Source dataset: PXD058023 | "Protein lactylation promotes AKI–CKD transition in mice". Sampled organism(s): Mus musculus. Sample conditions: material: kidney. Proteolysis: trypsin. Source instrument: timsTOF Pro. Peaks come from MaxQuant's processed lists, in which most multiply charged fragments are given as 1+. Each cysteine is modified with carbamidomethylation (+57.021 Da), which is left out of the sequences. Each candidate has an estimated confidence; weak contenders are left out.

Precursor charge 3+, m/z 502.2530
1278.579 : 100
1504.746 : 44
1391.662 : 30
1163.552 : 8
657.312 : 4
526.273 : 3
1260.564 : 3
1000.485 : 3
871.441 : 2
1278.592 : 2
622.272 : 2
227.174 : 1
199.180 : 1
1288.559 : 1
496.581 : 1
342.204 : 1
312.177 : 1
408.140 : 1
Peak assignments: y_2 +HR (312.177), y_4 +VD (526.273), y_5 +M (657.312), y_6 +K[hydroxyisobutyryl] (871.441), y_7 +E (1000.485), y_8 +Y (1163.552), y_9 +D (1278.579), y_10 +I (1391.662), b_2 +LI (227.174), b_3 +D (342.204), y_9-H2O (1260.564), a_2 (199.180), precursor-NH3+++ (496.581), precursor (1504.746), internal DYE (408.140), internal DYEK[hydroxyisobutyryl] (622.272)
Leading candidate: LIDYEK[hydroxyisobutyryl]MVDHR
Confidence: 90%
Mods: hydroxyisobutyrylation on K6
Theoretical neutral mass: 1503.7392 Da
Precursor mass error: -1.3 ppm
Share of listed intensity explained: 98%
Backbone bonds with an ion: 8 of 10
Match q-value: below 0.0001
Protein match: Alpha-aminoadipic semialdehyde synthase, mitochondrial (Aass, Q99K67)
Position in protein: 133-143
Taxon: Mus musculus
Neutral mass: 1503.737 Da
Order taken from the database: V8-D9, H10-R11